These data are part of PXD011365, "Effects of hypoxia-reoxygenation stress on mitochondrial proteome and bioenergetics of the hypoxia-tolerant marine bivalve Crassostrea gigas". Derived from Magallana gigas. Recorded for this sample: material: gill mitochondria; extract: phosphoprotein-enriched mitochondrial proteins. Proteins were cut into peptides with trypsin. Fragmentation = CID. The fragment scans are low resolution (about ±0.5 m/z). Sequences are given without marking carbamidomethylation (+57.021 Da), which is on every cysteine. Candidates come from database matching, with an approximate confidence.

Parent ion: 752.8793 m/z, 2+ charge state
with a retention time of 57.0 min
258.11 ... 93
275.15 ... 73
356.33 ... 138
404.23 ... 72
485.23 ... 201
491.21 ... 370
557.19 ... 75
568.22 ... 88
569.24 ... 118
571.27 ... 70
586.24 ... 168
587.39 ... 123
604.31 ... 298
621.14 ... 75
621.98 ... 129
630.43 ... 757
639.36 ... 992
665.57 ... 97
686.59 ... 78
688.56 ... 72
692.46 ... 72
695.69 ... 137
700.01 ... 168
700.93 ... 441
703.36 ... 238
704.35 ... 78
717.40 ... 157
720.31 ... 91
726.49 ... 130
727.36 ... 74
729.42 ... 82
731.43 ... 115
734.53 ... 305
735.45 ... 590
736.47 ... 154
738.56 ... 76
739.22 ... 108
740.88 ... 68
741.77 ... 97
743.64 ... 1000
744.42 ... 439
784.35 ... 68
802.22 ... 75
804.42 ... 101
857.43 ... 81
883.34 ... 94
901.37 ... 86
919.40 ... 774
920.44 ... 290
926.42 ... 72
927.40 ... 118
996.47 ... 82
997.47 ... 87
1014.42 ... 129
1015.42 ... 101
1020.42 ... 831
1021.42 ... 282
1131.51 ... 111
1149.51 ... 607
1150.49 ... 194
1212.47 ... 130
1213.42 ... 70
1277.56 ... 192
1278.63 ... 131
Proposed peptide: NLQETN(+0.98)TVLSEGAK
Confidence: very strong
Mass error: +1.6 ppm | Matched intensity: 67%
Interpreted peaks: 275.15 is y3 | 404.23 is y4 | 491.21 is y5 | 604.31 is y6 | 703.36 is y7 | 804.42 is y8 | 919.40 is y9 | 1020.42 is y10 | 1149.51 is y11 | 1277.56 is y12 | 639.36 is y12^2 | 485.23 is b4 | 586.24 is b5 | 802.22 is b7 | 901.37 is b8 | 1014.42 is b9 | 258.11 is y3-NH3 | 1131.51 is y11-H2O | 630.43 is y12-H2O^2 | 568.22 is b5-H2O | 569.24 is b5-NH3 | 784.35 is b7-H2O | 883.34 is b8-H2O | 996.47 is b9-H2O | 997.47 is b9-NH3 | 1212.47 is b11-H2O | 743.64 is p-H2O^2 | 704.35 is y7 M+1 | 920.44 is y9 M+1 | 1015.42 is b9 M+1 | 1021.42 is y10 M+1 | 1150.49 is y11 M+1 | 1213.42 is b11-H2O M+1 | 1278.63 is y12 M+1